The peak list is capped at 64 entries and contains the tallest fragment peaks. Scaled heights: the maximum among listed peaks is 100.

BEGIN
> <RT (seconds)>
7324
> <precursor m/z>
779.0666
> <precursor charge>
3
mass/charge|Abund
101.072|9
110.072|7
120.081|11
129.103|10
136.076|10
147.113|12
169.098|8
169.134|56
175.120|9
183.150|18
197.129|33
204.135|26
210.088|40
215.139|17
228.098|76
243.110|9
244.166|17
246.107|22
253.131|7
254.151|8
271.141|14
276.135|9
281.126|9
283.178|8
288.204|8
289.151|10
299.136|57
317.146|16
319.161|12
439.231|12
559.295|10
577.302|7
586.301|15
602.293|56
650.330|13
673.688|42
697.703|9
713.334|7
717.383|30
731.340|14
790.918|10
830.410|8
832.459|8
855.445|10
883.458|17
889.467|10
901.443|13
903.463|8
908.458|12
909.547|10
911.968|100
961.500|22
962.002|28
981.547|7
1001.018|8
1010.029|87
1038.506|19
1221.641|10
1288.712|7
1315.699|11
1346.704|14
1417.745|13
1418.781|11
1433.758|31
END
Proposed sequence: GSTAPVGGGAFPK[Carbamidomethyl]IHAVEPWDGK (prob. 70%)
Observed mass: 2334.178 Da
Peaks accounted for:
ion	m/z
immonium H	110.072
immonium F	120.081
y1-18	129.103
y1	147.113
internal AP	169.098
internal PV-28	169.134
internal PV	197.129
y2	204.135
b3-18	228.098
internal GGGA	243.110
b3	246.107
internal PVG	254.151
internal VGGG	271.141
internal GAF	276.135
internal PK[Carbamidomethyl]	283.178
a4	289.151
b4-18	299.136
b4	317.146
y3	319.161
internal PVGGGA	439.231
y5	602.293
y6-18	713.334
y12^2	717.383
y6	731.340
y13^2	790.918
y7	830.410
y16^2	883.458
y8	901.443
y17-17^2	903.463
y17^2	911.968
y18^2	961.500
y18^2 13C	962.002
y19-18^2	1001.018
y19^2	1010.029
y9	1038.506
y12	1433.758

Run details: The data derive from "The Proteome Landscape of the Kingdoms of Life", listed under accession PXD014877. Conditions of this sample: organism: Gallus gallus; fraction: high-pH fraction 7. Enzyme: trypsin. The instrument in this experiment was Q Exactive; ions were fragmented by HCD.